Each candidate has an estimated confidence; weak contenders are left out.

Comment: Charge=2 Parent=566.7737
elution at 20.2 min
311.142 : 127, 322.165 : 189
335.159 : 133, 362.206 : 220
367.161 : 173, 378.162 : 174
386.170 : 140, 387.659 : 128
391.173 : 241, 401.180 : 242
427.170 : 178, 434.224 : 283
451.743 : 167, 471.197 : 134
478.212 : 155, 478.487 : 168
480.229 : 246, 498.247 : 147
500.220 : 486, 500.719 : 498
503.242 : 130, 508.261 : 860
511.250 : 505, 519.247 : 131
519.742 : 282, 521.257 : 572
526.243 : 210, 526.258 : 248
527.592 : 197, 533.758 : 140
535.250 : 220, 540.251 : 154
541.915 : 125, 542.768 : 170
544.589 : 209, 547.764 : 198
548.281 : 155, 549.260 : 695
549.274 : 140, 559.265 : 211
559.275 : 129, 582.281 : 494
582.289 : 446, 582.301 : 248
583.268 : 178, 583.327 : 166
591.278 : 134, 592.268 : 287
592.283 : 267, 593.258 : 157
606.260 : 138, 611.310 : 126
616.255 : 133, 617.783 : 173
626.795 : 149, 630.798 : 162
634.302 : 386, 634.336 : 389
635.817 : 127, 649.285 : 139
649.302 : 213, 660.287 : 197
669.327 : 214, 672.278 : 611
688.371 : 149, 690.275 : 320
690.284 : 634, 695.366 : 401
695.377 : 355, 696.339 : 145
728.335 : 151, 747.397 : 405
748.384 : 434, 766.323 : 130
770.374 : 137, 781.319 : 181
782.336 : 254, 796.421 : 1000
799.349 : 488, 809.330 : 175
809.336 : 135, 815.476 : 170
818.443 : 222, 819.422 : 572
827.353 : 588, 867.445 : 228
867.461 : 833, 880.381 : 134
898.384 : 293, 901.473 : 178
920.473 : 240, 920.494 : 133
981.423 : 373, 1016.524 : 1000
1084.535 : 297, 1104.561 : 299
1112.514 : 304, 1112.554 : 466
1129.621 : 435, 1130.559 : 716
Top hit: N(deam)PTANISASQ(deam)K (confidence 0.75); else NPTANISASQ(deam)K via the M+1 peak (confidence 0.10)
Observed mass: 1131.533 Da
Fragment ions (top candidate): 367.161 is b4-18; 434.224 is y4; 503.242 is y5-18; 521.257 is y5; 634.336 is y6; 748.384 is y7; 770.374 is b8; 819.422 is y8; 920.473 is y9

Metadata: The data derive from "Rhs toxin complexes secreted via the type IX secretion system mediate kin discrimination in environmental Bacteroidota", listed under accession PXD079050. The sample material stems from Chryseobacterium nematophagum. Sample details: material: culture supernatant (secreted proteins); genotype: wild type; time: overnight culture; extract: TCA precipitation. The protease used was trypsin. The mass spectrometer was timsTOF HT.